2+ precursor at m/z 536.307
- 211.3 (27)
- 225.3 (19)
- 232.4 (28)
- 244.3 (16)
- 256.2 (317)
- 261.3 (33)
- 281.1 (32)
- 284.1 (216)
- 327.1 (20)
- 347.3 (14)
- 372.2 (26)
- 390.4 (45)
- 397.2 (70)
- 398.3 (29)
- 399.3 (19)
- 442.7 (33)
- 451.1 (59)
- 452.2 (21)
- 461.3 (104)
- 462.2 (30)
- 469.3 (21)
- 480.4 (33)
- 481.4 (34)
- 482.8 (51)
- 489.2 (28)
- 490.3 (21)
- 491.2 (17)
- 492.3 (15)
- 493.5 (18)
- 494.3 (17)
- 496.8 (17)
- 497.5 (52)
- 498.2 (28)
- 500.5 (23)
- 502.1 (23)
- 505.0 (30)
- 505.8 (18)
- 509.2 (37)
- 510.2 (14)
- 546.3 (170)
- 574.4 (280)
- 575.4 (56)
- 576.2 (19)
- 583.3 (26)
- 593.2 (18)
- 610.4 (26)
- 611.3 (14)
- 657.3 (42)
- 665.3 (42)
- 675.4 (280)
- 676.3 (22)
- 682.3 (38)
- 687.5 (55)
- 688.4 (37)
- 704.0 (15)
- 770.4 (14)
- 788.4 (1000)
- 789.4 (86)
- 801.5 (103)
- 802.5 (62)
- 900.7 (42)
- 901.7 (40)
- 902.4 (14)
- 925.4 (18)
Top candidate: (cam)-LLLEGVENK (0.80)
Interpreted peaks: 788.4 y(7)+, 256.2 a(2)+, 675.4 y(6)+, 284.1 b(2)+, 546.3 y(5)+, 789.4 y(7)+ M+1, 397.2 b(3)+, 657.3 y(6)-H2O+, 682.3 b(6)+, 261.3 y(2)+, 489.2 y(4)+, 583.3 b(5)+, 372.2 y(3)-H2O+, 676.3 y(6)+ M+1

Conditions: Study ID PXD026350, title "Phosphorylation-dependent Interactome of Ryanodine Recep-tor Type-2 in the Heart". Sampled organism(s): Mus musculus. The sample: material: heart ventricle lysate; treatment: no antibody (beads only). The proteins had been digested by trypsin. Note that the data were acquired on LTQ Orbitrap Discovery with CID fragmentation. Fragments were measured at unit resolution, so match them within 0.5 m/z.